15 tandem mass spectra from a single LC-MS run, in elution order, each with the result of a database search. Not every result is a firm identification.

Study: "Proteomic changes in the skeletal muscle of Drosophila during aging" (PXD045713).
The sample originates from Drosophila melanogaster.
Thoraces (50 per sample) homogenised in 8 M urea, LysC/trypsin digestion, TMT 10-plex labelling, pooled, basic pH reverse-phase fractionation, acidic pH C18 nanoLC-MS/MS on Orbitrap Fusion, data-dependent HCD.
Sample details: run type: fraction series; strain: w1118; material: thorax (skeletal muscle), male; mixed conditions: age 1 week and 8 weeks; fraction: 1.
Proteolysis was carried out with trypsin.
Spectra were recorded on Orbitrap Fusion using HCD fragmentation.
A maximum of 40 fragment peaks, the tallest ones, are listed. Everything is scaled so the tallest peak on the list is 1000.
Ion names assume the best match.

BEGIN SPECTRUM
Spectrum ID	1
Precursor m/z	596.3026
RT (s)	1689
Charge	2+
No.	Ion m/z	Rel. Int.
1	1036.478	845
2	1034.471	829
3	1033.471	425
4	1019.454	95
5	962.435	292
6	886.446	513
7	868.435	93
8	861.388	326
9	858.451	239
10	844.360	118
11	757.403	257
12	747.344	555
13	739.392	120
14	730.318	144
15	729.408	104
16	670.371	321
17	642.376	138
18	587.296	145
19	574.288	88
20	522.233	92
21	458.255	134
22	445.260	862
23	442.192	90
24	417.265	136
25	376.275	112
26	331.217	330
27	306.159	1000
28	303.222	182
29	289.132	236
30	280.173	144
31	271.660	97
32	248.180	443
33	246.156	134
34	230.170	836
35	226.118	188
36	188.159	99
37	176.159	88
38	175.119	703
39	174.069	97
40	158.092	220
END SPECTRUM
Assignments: 175.119 y1; 306.159 y2; 522.233 y4; 747.344 y6; 861.388 y7; 331.217 b1; 445.260 b2; 670.371 b4; 757.403 b5; 886.446 b6; 158.092 y1-17; 289.132 y2-17; 730.318 y6-17; 844.360 y7-17; 739.392 b5-18; 868.435 b6-18; 303.222 a1; 417.265 a2; 642.376 a4; 729.408 a5; 858.451 a6; 587.296 prec-18(2+); 226.118 internal PQ; 442.192 internal PQSE; 230.170 intact tag
Match: [TMT6plex]-TNPQSEMR (0.99)

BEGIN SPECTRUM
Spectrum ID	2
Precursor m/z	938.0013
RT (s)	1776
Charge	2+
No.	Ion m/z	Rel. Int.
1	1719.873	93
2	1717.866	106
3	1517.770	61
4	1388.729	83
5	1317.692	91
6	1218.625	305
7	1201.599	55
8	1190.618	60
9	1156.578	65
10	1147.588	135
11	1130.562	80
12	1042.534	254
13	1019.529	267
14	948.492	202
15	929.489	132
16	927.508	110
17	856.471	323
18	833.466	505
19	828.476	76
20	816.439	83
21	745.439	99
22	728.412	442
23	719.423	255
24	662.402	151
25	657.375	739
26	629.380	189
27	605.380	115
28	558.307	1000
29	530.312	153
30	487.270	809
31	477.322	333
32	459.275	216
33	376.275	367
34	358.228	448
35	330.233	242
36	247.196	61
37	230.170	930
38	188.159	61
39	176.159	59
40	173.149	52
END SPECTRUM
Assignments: 376.275 y1; 477.322 y2; 605.380 y3; 662.402 y4; 719.423 y5; 833.466 y6; 948.492 y7; 1019.529 y8; 1147.588 y9; 1218.625 y10; 1317.692 y11; 1388.729 y12; 1517.770 y13; 358.228 b1; 487.270 b2; 558.307 b3; 657.375 b4; 728.412 b5; 856.471 b6; 927.508 b7; 1042.534 b8; 1156.578 b9; 816.439 y6-17; 1130.562 y9-17; 1201.599 y10-17; 330.233 a1; 459.275 a2; 530.312 a3; 629.380 a4; 828.476 a6; 929.489 prec-17(2+); 230.170 intact tag
Match: [TMT6plex]-QEAVAQADNGGQTK[TMT6plex] (0.99)

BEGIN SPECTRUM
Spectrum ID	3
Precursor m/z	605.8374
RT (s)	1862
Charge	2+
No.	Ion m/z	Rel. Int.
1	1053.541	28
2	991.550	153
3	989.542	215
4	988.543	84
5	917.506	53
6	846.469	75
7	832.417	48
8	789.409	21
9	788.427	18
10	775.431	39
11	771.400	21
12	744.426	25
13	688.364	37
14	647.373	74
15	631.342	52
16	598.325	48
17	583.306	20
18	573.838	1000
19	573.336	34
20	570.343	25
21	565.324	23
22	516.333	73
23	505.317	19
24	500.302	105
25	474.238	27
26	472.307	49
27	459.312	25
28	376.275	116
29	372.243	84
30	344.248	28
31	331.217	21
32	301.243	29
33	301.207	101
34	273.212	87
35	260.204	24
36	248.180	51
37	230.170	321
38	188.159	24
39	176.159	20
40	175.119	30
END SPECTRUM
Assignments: 376.275 y1; 301.207 b1; 372.243 b2; 500.302 b3; 631.342 b4; 688.364 b5; 459.312 y2-64; 516.333 y3-64; 647.373 y4-64; 775.431 y5-64; 846.469 y6-64; 771.400 b6-64; 273.212 a1; 344.248 a2; 472.307 a3; 573.838 prec-64(2+); 230.170 intact tag
Match: [TMT6plex]-AAQMGM[Oxidation]K[TMT6plex] (0.99)

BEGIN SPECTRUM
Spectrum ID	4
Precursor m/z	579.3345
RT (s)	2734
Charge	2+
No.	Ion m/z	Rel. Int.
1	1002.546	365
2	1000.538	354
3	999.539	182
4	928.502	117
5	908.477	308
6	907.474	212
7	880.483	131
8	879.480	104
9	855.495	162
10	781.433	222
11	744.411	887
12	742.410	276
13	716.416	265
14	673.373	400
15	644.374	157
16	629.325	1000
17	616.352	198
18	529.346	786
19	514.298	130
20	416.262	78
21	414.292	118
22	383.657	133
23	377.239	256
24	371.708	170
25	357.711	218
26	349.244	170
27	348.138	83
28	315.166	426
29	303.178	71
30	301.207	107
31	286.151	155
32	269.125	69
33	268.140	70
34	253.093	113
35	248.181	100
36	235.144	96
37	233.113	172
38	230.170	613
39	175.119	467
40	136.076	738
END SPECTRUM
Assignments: 175.119 y1; 303.178 y2; 416.262 y3; 529.346 y4; 644.374 y5; 781.433 y6; 377.239 b1; 514.298 b2; 629.325 b3; 742.410 b4; 371.708 b4(2+); 855.495 b5; 286.151 y2-17; 349.244 a1; 230.170 intact tag
Match: [TMT6plex]-FHDILQR (0.99)

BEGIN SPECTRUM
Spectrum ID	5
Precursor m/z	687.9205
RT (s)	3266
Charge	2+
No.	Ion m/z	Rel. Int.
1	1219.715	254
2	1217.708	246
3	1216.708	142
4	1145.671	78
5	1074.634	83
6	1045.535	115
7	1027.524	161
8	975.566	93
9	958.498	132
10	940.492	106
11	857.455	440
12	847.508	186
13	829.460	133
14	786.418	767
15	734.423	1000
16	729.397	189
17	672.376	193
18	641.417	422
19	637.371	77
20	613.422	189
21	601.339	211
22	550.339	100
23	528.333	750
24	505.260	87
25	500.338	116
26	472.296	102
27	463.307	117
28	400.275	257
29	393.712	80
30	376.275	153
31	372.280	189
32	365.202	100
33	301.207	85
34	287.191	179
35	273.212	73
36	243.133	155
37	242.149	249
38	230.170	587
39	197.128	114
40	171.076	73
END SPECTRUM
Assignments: 376.275 y1; 463.307 y2; 1074.634 y8; 301.207 b1; 273.212 a1; 230.170 intact tag
Match: [TMT6plex]-APSISLNSK[TMT6plex] (0.70)

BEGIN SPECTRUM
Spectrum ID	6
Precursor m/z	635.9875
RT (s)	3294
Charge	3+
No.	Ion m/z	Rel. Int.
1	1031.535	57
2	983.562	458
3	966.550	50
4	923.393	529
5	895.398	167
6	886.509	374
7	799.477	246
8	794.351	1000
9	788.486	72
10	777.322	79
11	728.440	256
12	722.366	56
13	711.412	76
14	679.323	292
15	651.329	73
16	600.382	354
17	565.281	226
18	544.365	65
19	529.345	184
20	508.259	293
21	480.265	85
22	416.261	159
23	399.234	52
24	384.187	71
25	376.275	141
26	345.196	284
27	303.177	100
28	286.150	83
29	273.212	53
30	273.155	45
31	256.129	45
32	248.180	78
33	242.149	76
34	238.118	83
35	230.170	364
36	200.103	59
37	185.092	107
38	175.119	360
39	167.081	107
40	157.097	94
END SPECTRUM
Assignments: 175.119 y1; 303.177 y2; 416.261 y3; 529.345 y4; 600.382 y5; 728.440 y6; 799.477 y7; 886.509 y8; 983.562 y9; 345.196 b1; 508.259 b2; 565.281 b3; 679.323 b4; 794.351 b5; 923.393 b6; 286.150 y2-17; 399.234 y3-17; 711.412 y6-17; 777.322 b5-17; 480.265 a2; 651.329 a4; 895.398 a6; 157.097 internal PS-28; 167.081 internal PS-18; 185.092 internal PS; 200.103 internal AQ; 238.118 internal PSA-18; 242.149 internal LQ; 256.129 internal PSA; 384.187 internal PSAQ; 230.170 intact tag
Match: [TMT6plex]-DYGNDEPSAQALLQR (0.99)

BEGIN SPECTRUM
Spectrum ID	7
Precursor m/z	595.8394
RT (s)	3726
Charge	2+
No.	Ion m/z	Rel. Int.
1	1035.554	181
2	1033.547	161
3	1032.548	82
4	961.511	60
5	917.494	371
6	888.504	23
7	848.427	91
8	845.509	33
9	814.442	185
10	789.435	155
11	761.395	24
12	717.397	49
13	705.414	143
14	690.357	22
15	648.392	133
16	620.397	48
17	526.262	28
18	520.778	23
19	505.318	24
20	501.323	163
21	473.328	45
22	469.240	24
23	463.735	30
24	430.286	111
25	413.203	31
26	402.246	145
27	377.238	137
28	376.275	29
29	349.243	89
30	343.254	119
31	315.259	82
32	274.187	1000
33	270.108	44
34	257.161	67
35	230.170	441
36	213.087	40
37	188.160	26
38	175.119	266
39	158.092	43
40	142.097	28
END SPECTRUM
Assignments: 175.119 y1; 274.187 y2; 690.357 y6; 761.395 y7; 848.427 y8; 343.254 b1; 430.286 b2; 501.323 b3; 648.392 b4; 705.414 b5; 917.494 b7; 158.092 y1-17; 257.161 y2-17; 469.240 y4-17; 526.262 y5-17; 315.259 a1; 473.328 a3; 620.397 a4; 213.087 internal PD; 270.108 internal GPD; 230.170 intact tag
Match: [TMT6plex]-LSAFGPDVR (0.99)

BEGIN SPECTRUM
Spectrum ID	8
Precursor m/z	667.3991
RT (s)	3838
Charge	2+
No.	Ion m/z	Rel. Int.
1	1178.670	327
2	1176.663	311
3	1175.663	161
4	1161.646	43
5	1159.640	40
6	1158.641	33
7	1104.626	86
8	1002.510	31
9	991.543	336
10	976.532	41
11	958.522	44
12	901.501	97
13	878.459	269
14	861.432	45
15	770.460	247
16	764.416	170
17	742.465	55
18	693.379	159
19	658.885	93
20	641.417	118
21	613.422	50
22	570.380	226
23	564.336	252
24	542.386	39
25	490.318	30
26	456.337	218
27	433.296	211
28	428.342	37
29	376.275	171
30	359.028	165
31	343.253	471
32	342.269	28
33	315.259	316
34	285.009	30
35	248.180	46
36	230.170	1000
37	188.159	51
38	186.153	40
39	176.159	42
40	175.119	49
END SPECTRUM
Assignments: 376.275 y1; 433.296 y2; 564.336 y3; 693.379 y4; 764.416 y5; 878.459 y6; 991.543 y7; 343.253 b1; 456.337 b2; 570.380 b3; 641.417 b4; 770.460 b5; 901.501 b6; 958.522 b7; 861.432 y6-17; 315.259 a1; 428.342 a2; 542.386 a3; 613.422 a4; 742.465 a5; 658.885 prec-17(2+); 230.170 intact tag
Match: [TMT6plex]-ILNAEMGK[TMT6plex] (0.99)

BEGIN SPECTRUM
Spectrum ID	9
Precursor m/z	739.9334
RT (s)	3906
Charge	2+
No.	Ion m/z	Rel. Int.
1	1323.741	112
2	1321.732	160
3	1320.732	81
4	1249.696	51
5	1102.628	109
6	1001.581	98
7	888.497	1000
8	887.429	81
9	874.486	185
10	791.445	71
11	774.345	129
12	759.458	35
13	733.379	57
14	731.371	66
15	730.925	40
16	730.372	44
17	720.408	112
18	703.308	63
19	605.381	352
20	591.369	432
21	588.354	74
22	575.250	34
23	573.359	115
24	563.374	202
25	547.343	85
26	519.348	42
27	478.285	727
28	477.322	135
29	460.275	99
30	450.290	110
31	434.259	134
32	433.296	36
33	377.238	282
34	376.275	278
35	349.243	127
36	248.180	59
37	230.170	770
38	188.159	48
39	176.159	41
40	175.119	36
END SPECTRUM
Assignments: 376.275 y1; 477.322 y2; 605.381 y3; 720.408 y4; 791.445 y5; 888.497 y6; 1001.581 y7; 1102.628 y8; 377.238 b1; 478.285 b2; 591.369 b3; 759.458 b5; 874.486 b6; 588.354 y3-17; 460.275 b2-18; 573.359 b3-18; 349.243 a1; 450.290 a2; 563.374 a3; 730.925 prec-18(2+); 230.170 intact tag
Match: [TMT6plex]-FTIPADQTK[TMT6plex] (0.99)

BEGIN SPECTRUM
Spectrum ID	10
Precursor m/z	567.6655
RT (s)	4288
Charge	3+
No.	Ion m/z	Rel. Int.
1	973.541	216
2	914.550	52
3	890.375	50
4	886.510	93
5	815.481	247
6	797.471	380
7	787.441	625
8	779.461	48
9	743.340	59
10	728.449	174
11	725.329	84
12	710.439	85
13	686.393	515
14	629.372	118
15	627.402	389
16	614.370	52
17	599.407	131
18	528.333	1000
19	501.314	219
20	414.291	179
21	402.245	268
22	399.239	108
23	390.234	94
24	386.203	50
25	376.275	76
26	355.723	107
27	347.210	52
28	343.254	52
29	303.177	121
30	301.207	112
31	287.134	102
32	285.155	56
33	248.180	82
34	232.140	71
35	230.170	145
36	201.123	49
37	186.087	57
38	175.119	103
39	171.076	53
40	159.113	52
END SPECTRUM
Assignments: 175.119 y1; 232.140 y2; 303.177 y3; 402.245 y4; 501.314 y5; 629.372 y6; 686.393 y7; 787.441 y8; 886.510 y9; 973.541 y10; 301.207 b1; 414.291 b2; 528.333 b3; 627.402 b4; 728.449 b5; 815.481 b6; 914.550 b7; 710.439 b5-18; 797.471 b6-18; 599.407 a4; 186.087 internal GQ; 201.123 internal VT; 285.155 internal GQV; 287.134 internal TGQ; 386.203 internal VTGQ; 230.170 intact tag
Match: [TMT6plex]-ALNVTSVTGQVVAGR (0.99)

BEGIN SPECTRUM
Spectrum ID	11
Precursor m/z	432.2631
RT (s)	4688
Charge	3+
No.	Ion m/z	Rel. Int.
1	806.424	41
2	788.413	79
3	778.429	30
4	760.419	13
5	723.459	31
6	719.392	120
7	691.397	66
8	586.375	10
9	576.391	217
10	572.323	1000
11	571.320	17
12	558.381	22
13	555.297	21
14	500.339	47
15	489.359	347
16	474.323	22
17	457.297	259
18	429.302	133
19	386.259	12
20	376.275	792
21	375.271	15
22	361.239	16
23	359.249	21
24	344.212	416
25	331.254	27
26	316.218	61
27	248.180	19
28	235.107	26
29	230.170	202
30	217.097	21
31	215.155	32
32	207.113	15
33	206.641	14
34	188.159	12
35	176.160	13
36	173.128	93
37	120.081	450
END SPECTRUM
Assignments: 376.275 y1; 489.359 y2; 576.391 y3; 723.459 y4; 344.212 b1; 457.297 b2; 572.323 b3; 719.392 b4; 806.424 b5; 359.249 y1-17; 558.381 y3-18; 555.297 b3-17; 788.413 b5-18; 316.218 a1; 429.302 a2; 691.397 a4; 778.429 a5; 207.113 internal FS-28; 217.097 internal FS-18; 235.107 internal FS; 120.081 imm F; 230.170 intact tag
Match: [TMT6plex]-NIDFSLK[TMT6plex] (0.99)

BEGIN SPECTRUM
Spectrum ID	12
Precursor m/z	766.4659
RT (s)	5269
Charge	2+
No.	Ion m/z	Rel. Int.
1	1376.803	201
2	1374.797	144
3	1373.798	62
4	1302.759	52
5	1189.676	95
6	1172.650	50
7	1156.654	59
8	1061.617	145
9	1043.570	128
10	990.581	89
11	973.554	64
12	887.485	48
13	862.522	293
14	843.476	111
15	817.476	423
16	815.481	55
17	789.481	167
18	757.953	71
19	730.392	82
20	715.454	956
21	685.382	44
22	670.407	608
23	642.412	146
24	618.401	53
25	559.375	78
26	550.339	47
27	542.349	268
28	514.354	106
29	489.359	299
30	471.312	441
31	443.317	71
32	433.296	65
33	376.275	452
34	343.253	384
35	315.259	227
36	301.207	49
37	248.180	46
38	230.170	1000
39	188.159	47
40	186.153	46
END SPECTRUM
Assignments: 376.275 y1; 433.296 y2; 301.207 b1; 887.485 b6; 1156.654 b9; 757.953 prec-17(2+); 230.170 intact tag
Match: [TMT6plex]-AIENVMVIGK[TMT6plex] (0.70)

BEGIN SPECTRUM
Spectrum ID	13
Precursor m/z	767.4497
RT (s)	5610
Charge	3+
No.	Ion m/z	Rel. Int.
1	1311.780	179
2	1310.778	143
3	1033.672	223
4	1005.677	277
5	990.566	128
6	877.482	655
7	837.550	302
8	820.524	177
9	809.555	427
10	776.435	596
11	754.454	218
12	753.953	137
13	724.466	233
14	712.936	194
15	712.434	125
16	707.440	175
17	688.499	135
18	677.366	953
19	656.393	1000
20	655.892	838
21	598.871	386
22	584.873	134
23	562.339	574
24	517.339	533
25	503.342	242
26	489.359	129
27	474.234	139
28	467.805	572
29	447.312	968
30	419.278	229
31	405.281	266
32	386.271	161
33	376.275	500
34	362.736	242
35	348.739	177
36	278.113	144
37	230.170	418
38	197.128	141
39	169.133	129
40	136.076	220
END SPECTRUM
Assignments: 376.275 y1; 447.312 y2; 562.339 y3; 677.366 y4; 776.435 y5; 877.482 y6; 990.566 y7; 386.271 b1; 724.466 b4; 362.736 b4(2+); 837.550 b5; 419.278 b5(2+); 467.805 b6(2+); 1033.672 b7; 517.339 b7(2+); 598.871 b8(2+); 1310.778 b9; 655.892 b9(2+); 712.434 b10(2+); 707.440 b4-17; 820.524 b5-17; 753.953 b11-18(2+); 809.555 a5; 1005.677 a7; 169.133 internal PV-28; 197.128 internal PV; 278.113 internal YN; 474.234 internal PVYN; 136.076 imm Y; 230.170 intact tag; 656.393 b9(2+) M+1; 712.936 b10(2+) M+1; 754.454 b11-18(2+) M+1; 1311.780 b9 M+1
Match: [TMT6plex]-RPLQIPVYNLTVDDAK[TMT6plex] (0.99)

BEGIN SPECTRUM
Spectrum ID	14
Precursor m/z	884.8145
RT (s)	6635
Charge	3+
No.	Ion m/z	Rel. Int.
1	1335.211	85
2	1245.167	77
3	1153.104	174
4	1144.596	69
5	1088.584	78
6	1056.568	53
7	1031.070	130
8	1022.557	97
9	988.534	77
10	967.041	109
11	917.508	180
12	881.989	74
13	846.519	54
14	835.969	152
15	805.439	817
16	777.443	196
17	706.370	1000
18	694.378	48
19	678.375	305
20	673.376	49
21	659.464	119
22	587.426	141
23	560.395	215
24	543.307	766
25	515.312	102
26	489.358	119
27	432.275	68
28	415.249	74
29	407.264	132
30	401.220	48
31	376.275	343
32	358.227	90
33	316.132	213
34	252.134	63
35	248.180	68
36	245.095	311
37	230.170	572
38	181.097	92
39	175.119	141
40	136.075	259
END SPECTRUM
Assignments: 376.275 y1; 489.358 y2; 560.395 y3; 659.464 y4; 587.426 b1; 407.264 b3(2+); 230.170 intact tag
Match: [TMT6plex]-K[TMT6plex]PEWVSQM[Oxidation]EEM[Oxidation]QVALK[TMT6plex] (0.90)

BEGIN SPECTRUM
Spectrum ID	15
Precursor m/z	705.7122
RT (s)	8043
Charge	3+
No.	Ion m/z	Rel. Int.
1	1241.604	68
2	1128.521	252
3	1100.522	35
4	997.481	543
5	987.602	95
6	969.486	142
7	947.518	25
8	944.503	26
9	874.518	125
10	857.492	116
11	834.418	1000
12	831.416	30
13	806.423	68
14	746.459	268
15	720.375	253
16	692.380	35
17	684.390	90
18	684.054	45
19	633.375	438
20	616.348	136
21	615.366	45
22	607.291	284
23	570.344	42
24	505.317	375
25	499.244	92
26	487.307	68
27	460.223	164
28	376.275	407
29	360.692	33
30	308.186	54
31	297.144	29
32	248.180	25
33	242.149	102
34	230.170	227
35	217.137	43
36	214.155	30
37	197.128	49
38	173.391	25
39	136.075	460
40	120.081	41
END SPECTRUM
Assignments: 376.275 y1; 505.317 y2; 633.375 y3; 746.459 y4; 874.518 y5; 987.602 y6; 460.223 b2; 607.291 b3; 720.375 b4; 834.418 b5; 997.481 b6; 1128.521 b7; 1241.604 b8; 487.307 y2-18; 615.366 y3-18; 616.348 y3-17; 308.186 y3-18(2+); 857.492 y5-17; 692.380 a4; 806.423 a5; 969.486 a6; 1100.522 a7; 214.155 internal LQ-28; 242.149 internal LQ; 120.081 imm F; 136.075 imm Y; 230.170 intact tag
Match: [TMT6plex]-DDFLNYMLQLQEK[TMT6plex] (0.99)